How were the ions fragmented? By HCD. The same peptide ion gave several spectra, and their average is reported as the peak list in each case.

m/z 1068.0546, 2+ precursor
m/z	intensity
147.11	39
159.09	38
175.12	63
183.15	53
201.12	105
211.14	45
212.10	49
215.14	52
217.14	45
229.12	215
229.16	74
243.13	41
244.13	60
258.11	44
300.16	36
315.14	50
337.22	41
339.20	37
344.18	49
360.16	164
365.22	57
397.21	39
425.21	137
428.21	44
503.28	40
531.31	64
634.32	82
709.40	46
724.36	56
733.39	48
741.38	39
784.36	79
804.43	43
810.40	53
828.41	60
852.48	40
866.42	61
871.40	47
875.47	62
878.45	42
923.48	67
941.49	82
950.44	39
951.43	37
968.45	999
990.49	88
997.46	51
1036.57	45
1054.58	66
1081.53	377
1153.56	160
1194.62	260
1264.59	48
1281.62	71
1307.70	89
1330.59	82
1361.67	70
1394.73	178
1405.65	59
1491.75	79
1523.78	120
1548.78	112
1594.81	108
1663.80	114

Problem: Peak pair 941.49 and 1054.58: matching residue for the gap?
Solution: With a residue mass of 113.08, leucine or isoleucine (L/I) matches the gap of 113.09.

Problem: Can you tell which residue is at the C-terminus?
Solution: That is arginine (R).

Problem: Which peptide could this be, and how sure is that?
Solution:
1) LGIEQAESLLLPSPFDYSR (prob. 99%)

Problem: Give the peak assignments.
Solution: y1 = 175.12, LP-CO internal = 183.15, SL internal = 201.12, LP internal = 211.14, IE-CO internal = 215.14, IE internal = 243.13, EQ internal = 258.11, GIE internal = 300.16, PFD internal = 360.16, y3 = 425.21, GIEQ internal = 428.21, b7 = 741.38, y6 = 784.36, b8-H2O = 810.40, b8 = 828.41, y7 = 871.40, b9-H2O = 923.48, b9 = 941.49, y8-H2O = 950.44, y8-NH3 = 951.43, y8 = 968.45, b10-H2O = 1036.57, b10 = 1054.58, y9 = 1081.53, y10 = 1194.62, y11 = 1307.70, y12 = 1394.73, y13 = 1523.78, y14 = 1594.81

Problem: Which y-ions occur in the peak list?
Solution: y1, y3, y6, y7, y8, y9, y10, y11, y12, y13 and y14.

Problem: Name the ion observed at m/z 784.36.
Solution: m/z 784.36 represents y6, namely the last 6 residues (PFDYSR), charge 1+.

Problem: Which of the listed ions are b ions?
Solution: b7, b8, b9 and b10.

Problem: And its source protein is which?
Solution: ATP-dependent DNA helicase YoaA (yoaA, P76257), residues 412 to 430.